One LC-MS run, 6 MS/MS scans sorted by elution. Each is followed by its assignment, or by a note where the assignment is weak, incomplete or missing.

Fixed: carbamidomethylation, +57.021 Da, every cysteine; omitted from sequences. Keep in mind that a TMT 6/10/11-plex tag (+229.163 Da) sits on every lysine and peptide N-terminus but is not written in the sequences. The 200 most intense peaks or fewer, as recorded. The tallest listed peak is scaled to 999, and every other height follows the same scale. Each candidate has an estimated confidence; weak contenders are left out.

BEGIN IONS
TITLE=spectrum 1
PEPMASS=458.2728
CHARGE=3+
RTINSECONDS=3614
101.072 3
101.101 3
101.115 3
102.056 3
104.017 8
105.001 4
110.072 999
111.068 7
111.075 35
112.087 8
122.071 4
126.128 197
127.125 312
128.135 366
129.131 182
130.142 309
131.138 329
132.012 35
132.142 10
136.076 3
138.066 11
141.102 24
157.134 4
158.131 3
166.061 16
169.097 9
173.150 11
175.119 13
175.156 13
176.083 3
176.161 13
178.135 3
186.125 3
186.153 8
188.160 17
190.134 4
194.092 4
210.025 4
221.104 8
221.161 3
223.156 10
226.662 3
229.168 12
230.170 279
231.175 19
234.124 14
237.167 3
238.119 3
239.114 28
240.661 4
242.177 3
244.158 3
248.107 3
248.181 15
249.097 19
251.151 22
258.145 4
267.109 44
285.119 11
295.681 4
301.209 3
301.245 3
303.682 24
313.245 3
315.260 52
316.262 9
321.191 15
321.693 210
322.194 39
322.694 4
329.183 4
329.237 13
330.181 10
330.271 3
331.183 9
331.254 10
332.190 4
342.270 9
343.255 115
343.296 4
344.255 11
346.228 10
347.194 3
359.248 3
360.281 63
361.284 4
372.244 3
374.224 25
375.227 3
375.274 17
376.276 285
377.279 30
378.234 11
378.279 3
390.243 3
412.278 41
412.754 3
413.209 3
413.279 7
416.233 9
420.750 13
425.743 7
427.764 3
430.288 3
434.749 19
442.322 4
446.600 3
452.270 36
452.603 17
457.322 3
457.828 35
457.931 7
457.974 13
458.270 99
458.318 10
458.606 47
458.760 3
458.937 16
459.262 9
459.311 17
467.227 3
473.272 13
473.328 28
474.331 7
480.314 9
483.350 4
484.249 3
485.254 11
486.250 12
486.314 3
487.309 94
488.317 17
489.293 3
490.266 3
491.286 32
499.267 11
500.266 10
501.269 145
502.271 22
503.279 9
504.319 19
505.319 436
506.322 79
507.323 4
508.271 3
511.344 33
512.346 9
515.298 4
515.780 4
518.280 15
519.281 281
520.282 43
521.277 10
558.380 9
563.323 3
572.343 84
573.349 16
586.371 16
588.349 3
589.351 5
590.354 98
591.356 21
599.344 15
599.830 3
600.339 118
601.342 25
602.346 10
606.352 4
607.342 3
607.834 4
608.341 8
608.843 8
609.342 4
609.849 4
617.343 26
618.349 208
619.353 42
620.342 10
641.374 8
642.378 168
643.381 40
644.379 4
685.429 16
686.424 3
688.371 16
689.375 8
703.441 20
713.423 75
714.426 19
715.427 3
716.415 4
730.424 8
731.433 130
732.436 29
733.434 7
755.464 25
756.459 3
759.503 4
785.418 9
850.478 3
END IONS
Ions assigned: 175.119 -> y1 +R, 617.343 -> y6, 688.371 -> y7 +A, 785.418 -> y8 +P, 374.224 -> b2 +GS, 487.309 -> b3 +L, 586.371 -> b4 +V, 346.228 -> a2, 558.380 -> a4, 112.087 -> imm R-NH3, 230.170 -> cleaved tag, 126.128 -> tag reporter, 127.125 -> tag reporter, 128.135 -> tag reporter, 129.131 -> tag reporter, 130.142 -> tag reporter, 131.138 -> tag reporter, 132.142 -> tag reporter iso1, 231.175 -> cleaved tag iso1, 375.227 -> b2 iso1, 488.317 -> b3 iso1, 618.349 -> y6 iso1, 619.353 -> y6 iso2, 689.375 -> y7 iso1
Candidate: GSLVPASAANVR with an M+2 precursor, tentative, 60%

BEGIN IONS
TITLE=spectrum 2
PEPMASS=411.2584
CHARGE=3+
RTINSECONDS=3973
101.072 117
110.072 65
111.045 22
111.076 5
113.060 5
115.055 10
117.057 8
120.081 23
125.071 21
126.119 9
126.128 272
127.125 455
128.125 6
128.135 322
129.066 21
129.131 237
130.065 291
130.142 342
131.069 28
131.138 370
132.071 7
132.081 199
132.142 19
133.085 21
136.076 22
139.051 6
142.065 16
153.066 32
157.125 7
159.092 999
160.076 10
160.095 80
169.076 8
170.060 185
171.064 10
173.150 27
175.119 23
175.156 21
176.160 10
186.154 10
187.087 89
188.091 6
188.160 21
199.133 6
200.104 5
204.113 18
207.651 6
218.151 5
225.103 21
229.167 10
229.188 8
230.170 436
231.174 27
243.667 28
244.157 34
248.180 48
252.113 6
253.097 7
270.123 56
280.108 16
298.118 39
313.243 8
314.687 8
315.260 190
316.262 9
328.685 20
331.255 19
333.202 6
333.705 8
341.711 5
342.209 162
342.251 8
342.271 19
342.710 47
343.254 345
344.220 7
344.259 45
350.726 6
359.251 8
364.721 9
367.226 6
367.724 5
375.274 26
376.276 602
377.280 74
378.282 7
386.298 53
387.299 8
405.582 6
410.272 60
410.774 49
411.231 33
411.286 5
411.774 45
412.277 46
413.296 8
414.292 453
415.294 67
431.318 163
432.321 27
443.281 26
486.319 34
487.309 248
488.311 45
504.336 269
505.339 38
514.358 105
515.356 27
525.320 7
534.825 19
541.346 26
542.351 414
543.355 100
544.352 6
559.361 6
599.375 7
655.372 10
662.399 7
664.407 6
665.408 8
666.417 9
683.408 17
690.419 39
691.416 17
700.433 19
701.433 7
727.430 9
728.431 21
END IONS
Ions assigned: 376.276 -> y1 +K, 504.336 -> y2 +Q, 343.254 -> b1 +L, 414.292 -> b2 +A, 542.351 -> b4 +GA, 599.375 -> b5 +G, 727.430 -> b7 +GA, 359.251 -> y1-NH3, 487.309 -> y2-NH3, 244.157 -> y2-NH3++, 315.260 -> a1, 386.298 -> a2, 514.358 -> a4, 129.066 -> internal AG, 200.104 -> internal AQ, 101.072 -> imm Q, 230.170 -> cleaved tag, 126.119 -> tag reporter, 126.128 -> tag reporter, 127.125 -> tag reporter, 128.125 -> tag reporter, 128.135 -> tag reporter, 129.131 -> tag reporter, 130.142 -> tag reporter, 131.138 -> tag reporter, 132.142 -> tag reporter iso1, 231.174 -> cleaved tag iso1, 316.262 -> a1 iso1, 344.259 -> b1 iso1, 377.280 -> y1 iso1, 378.282 -> y1 iso2, 387.299 -> a2 iso1, 415.294 -> b2 iso1, 488.311 -> y2-NH3 iso1, 505.339 -> y2 iso1, 515.356 -> a4 iso1, 543.355 -> b4 iso1, 728.431 -> b7 iso1
Candidate: LAGAGGAQK with an M+1 precursor, doubtful, 30%; else LAGAGGQAK with an M+1 precursor, doubtful, 30%
The order of two neighbouring residues is in doubt.

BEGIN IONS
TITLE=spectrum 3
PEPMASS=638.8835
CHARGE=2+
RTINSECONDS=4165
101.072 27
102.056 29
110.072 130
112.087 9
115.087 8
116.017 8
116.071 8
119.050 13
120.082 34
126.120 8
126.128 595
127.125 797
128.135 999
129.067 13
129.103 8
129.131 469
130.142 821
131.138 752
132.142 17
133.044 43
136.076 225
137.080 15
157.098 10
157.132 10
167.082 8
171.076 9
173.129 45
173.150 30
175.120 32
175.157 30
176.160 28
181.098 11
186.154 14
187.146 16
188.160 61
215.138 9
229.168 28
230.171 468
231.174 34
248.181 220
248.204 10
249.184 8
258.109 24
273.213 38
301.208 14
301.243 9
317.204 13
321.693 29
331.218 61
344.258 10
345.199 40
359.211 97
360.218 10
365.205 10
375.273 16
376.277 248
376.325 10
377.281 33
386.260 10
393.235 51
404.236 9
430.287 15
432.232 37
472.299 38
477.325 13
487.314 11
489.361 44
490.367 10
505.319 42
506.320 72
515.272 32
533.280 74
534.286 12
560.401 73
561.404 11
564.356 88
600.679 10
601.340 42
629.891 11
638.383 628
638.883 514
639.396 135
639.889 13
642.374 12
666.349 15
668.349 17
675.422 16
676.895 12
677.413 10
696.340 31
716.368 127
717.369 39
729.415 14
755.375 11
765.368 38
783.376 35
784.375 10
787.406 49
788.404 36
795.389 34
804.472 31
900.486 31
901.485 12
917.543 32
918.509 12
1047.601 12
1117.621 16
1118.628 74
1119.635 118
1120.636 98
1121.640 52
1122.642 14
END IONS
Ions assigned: 376.277 -> y1 +K, 489.361 -> y2 +L, 560.401 -> y3 +A, 675.422 -> y4 +D, 804.472 -> y5 +E, 917.543 -> y6 +L, 359.211 -> b1 +E, 472.299 -> b2 +L, 601.340 -> b3 +E, 716.368 -> b4 +D, 787.406 -> b5 +A, 900.486 -> b6 +L, 331.218 -> a1, 638.383 -> prec++, 102.056 -> imm E, 230.171 -> cleaved tag, 126.120 -> tag reporter, 126.128 -> tag reporter, 127.125 -> tag reporter, 128.135 -> tag reporter, 129.131 -> tag reporter, 130.142 -> tag reporter, 131.138 -> tag reporter, 132.142 -> tag reporter iso1, 231.174 -> cleaved tag iso1, 360.218 -> b1 iso1, 377.281 -> y1 iso1, 490.367 -> y2 iso1, 561.404 -> y3 iso1, 638.883 -> prec++ iso1, 717.369 -> b4 iso1, 788.404 -> b5 iso1, 901.485 -> b6 iso1
Candidate: ELEDALK with an M+1 precursor, confident, 99%

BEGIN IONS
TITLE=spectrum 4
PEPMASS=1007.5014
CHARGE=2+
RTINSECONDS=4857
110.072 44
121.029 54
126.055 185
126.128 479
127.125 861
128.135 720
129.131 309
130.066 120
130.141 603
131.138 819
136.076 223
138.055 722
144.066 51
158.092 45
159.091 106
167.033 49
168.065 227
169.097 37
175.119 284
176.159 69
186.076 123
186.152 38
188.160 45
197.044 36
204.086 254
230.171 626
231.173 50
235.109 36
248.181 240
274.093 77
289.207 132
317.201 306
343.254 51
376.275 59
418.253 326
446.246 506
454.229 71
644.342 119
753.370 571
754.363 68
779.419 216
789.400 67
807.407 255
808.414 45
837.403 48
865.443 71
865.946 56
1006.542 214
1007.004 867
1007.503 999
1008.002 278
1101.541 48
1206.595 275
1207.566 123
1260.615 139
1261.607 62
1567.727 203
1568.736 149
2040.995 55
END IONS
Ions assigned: 175.119 -> y1 +R, 753.370 -> y6, 1206.595 -> y11, 1567.727 -> y14 +PTY, 317.201 -> b1 +S, 446.246 -> b2 +E, 644.342 -> b4 +PT, 807.407 -> b5 +Y, 1260.615 -> b10, 158.092 -> y1-NH3, 789.400 -> b5-H2O, 289.207 -> a1, 418.253 -> a2, 1007.004 -> prec++, 169.097 -> internal PA, 235.109 -> internal AY, 454.229 -> internal PAAVD, 136.076 -> imm Y, 159.091 -> imm W, 230.171 -> cleaved tag, 126.128 -> tag reporter, 127.125 -> tag reporter, 128.135 -> tag reporter, 129.131 -> tag reporter, 130.141 -> tag reporter, 131.138 -> tag reporter, 231.173 -> cleaved tag iso1, 808.414 -> b5 iso1, 1007.503 -> prec++ iso1, 1008.002 -> prec++ iso2, 1568.736 -> y14 iso1
Candidate: SEPTYPAAVDWSAYAR with an M+1 precursor, fairly confident, 85%

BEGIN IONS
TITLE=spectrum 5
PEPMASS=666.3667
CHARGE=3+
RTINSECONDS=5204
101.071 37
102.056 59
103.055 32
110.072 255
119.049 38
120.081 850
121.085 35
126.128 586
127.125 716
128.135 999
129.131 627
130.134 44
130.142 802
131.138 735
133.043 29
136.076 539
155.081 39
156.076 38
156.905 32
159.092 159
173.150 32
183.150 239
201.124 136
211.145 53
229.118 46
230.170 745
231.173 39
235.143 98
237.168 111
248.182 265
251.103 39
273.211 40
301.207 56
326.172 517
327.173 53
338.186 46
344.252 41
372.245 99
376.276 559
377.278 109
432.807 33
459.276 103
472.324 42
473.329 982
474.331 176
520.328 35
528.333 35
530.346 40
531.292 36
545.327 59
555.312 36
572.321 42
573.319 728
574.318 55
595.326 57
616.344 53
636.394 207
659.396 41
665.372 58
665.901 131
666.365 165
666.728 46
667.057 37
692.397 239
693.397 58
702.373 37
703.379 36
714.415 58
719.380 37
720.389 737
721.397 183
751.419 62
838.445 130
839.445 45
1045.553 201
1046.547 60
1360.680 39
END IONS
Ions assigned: 376.276 -> y1 +K, 473.329 -> y2 +P, 237.168 -> y2++, 636.394 -> y3 +Y, 751.419 -> y4 +D, 838.445 -> y5 +S, 301.207 -> b1 +A, 372.245 -> b2 +A, 459.276 -> b3 +S, 573.319 -> b4 +N, 720.389 -> b5 +F, 1045.553 -> b8 +PLD, 555.312 -> b4-H2O, 702.373 -> b5-H2O, 273.211 -> a1, 344.252 -> a2, 545.327 -> a4, 692.397 -> a5, 183.150 -> internal PL-CO, 201.124 -> internal LS, 211.145 -> internal PL, 229.118 -> internal LD, 326.172 -> internal PLD, 120.081 -> imm F, 136.076 -> imm Y, 230.170 -> cleaved tag, 126.128 -> tag reporter, 127.125 -> tag reporter, 128.135 -> tag reporter, 129.131 -> tag reporter, 130.134 -> tag reporter, 130.142 -> tag reporter, 131.138 -> tag reporter, 121.085 -> imm F iso1, 231.173 -> cleaved tag iso1, 327.173 -> internal PLD iso1, 377.278 -> y1 iso1, 474.331 -> y2 iso1, 574.318 -> b4 iso1, 693.397 -> a5 iso1, 703.379 -> b5-H2O iso1, 721.397 -> b5 iso1, 839.445 -> y5 iso1
Candidate: AASNFPLDLSDYPK with an M+1 precursor, confident, 99%

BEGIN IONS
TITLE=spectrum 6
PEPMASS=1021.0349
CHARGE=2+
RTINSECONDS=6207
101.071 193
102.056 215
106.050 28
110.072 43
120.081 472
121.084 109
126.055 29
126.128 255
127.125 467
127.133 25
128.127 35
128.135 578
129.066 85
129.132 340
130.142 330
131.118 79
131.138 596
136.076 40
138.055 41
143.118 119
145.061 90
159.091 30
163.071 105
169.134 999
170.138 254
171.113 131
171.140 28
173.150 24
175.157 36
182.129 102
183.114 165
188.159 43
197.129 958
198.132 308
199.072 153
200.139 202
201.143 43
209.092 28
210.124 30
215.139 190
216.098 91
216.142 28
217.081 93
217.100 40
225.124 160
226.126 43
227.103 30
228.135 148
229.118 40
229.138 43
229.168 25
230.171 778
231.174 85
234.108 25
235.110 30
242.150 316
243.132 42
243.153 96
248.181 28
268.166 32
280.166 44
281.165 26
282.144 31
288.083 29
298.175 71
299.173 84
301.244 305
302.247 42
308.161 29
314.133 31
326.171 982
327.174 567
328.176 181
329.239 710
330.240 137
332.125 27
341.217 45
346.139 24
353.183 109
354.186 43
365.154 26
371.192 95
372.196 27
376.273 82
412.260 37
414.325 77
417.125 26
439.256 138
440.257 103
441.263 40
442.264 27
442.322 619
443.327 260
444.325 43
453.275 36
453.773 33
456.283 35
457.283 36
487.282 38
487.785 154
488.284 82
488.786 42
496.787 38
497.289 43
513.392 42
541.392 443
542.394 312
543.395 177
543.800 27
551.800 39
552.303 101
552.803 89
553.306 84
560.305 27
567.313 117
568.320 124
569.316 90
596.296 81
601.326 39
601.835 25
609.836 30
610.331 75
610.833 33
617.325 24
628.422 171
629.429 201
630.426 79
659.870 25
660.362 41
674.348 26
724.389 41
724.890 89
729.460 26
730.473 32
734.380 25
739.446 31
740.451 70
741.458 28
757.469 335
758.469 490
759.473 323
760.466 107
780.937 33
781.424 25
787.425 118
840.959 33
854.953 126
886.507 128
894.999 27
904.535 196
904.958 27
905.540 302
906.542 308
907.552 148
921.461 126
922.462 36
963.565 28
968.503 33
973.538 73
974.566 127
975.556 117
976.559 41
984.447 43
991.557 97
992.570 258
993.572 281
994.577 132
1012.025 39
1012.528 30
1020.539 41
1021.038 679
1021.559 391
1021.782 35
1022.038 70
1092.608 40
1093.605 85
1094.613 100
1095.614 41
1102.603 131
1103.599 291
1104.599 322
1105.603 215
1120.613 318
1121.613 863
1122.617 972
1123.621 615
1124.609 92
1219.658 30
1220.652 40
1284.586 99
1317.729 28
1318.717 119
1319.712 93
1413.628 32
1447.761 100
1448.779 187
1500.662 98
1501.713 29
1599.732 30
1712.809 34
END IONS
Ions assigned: 106.050 -> y1 +S, 163.071 -> y2 +G, 234.108 -> y3 +A, 921.461 -> y9, 1284.586 -> y12 +FSE, 1413.628 -> y13 +E, 1500.662 -> y14 +S, 1599.732 -> y15 +V, 1712.809 -> y16 +L, 329.239 -> b1 +V, 442.322 -> b2 +L, 541.392 -> b3 +V, 628.422 -> b4 +S, 757.469 -> b5 +E, 904.535 -> b6 +F, 991.557 -> b7 +S, 1120.613 -> b8 +E, 145.061 -> y2-H2O, 216.098 -> y3-H2O, 739.446 -> b5-H2O, 886.507 -> b6-H2O, 973.538 -> b7-H2O, 1102.603 -> b8-H2O, 301.244 -> a1, 414.325 -> a2, 513.392 -> a3, 963.565 -> a7, 1092.608 -> a8, 1012.025 -> prec-H2O++, 1021.038 -> prec++, 228.135 -> internal VAG, 299.173 -> internal QVA, 308.161 -> internal EPV-H2O, 314.133 -> internal SEP, 326.171 -> internal EPV, 341.217 -> internal LQV, 101.071 -> imm Q, 102.056 -> imm E, 120.081 -> imm F, 230.171 -> cleaved tag, 126.128 -> tag reporter, 127.125 -> tag reporter, 127.133 -> tag reporter, 128.127 -> tag reporter, 128.135 -> tag reporter, 129.132 -> tag reporter, 130.142 -> tag reporter, 131.138 -> tag reporter, 121.084 -> imm F iso1, 229.138 -> internal VAG iso1, 231.174 -> cleaved tag iso1, 302.247 -> a1 iso1, 330.240 -> b1 iso1, 443.327 -> b2 iso1, 542.394 -> b3 iso1, 543.395 -> b3 iso2, 922.462 -> y9 iso1, 1012.528 -> prec-H2O++ iso1
Candidate: VLVSEFSEPVELQVAGS + a sodium ion in place of a proton (+21.982 Da) (site open), fairly confident, 90%

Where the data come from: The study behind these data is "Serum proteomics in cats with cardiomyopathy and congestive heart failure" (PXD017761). Organism(s): Felis catus. Conditions of this sample: material: serum. Proteolysis was carried out with trypsin. Instrument used: Q Exactive.